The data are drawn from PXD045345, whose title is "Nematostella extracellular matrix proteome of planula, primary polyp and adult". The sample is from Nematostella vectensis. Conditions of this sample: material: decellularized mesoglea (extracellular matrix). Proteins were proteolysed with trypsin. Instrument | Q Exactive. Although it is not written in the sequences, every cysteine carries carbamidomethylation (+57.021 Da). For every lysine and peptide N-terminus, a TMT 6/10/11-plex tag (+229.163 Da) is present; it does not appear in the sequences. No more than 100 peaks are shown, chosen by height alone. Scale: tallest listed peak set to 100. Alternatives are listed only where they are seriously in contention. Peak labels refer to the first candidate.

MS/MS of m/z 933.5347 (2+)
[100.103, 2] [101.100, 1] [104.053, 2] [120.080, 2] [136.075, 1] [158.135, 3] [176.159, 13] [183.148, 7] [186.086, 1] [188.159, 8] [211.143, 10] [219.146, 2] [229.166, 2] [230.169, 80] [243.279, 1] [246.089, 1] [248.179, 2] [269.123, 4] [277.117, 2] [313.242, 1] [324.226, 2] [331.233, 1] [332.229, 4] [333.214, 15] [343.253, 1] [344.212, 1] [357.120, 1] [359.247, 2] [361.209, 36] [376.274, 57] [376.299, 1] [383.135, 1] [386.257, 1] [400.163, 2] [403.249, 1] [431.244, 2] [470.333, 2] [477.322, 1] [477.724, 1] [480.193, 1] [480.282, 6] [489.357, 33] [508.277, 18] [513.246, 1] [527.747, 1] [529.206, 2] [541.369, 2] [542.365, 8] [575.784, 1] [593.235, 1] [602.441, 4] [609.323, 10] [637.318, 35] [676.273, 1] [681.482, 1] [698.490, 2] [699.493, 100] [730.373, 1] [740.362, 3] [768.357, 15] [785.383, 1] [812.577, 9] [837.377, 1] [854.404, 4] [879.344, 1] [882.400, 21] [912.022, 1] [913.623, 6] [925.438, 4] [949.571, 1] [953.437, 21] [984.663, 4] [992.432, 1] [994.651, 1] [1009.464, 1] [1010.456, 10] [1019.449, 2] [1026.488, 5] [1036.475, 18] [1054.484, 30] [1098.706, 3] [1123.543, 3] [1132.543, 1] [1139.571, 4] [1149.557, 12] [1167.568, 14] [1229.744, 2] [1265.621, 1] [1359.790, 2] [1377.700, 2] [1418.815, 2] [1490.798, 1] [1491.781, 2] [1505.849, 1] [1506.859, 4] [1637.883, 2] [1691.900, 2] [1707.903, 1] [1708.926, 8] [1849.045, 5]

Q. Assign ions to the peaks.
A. 699.493 (y4) | 230.169 (cleaved tag) | 376.274 (y1) | 361.209 (b1) | 637.318 (b3) | 489.357 (y2) | 1054.484 (b7) | 953.437 (b6) | 882.400 (b5) | 508.277 (b2) | 1036.475 (b7-H2O) | 768.357 (b4) | 333.214 (a1) | 1167.568 (b8) | 1149.557 (b8-H2O) | 609.323 (a3) | 211.143 (internal IP) | 812.577 (y5) | 183.148 (internal IP-CO) | 480.282 (a2) | 913.623 (y6) | 1026.488 (a7) | 602.441 (y3) | 854.404 (a5) | 1139.571 (a8) | 925.438 (a6) | 984.663 (y7) | 1098.706 (y8) | 740.362 (a4) | 324.226 (internal IPI) | 1229.744 (y9) | 1377.700 (b10) | 120.080 (imm F) | 277.117 (internal FE) | 104.053 (imm M) | 359.247 (y1-NH3) | 681.482 (y4-H2O) | 246.089 (internal MN) | 1505.849 (y11) | 186.086 (internal NA) | 1490.798 (b11)

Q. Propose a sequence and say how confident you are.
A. MFEMNATIPIIK [99%]